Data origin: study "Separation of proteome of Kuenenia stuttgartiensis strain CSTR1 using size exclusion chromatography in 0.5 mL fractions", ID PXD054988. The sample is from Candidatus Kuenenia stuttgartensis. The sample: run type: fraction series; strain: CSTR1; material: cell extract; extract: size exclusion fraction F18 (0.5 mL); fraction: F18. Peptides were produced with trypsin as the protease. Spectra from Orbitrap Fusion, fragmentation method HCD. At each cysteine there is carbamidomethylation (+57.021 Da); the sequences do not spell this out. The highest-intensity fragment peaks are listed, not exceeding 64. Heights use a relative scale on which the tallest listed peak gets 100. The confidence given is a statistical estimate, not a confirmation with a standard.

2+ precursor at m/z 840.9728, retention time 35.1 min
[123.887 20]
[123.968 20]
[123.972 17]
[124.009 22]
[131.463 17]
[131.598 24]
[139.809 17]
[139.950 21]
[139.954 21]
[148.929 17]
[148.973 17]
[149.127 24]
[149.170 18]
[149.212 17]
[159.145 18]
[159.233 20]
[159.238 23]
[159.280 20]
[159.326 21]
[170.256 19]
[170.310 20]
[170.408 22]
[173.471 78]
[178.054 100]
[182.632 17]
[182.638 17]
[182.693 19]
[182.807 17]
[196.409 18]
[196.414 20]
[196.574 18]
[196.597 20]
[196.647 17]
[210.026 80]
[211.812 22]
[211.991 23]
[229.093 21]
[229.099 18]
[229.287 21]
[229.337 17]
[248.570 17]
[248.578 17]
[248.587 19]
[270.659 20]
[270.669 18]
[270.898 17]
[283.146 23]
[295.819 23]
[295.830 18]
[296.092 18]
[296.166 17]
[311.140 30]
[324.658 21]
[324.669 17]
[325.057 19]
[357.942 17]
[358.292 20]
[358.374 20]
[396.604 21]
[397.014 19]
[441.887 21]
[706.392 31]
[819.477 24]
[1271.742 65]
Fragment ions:
706.392 → y6
819.477 → y7
1271.742 → y11
311.140 → b2
283.146 → a2
Peptide: YFVPELILPYVATR
Match confidence: high
Lower-ranked matches: nothing close
PTMs: none | Chemical formula: C83H125N17O20 | Theoretical neutral mass: 1679.9287 Da | Share of listed intensity explained: 12% | Bond coverage: 4 of 13 | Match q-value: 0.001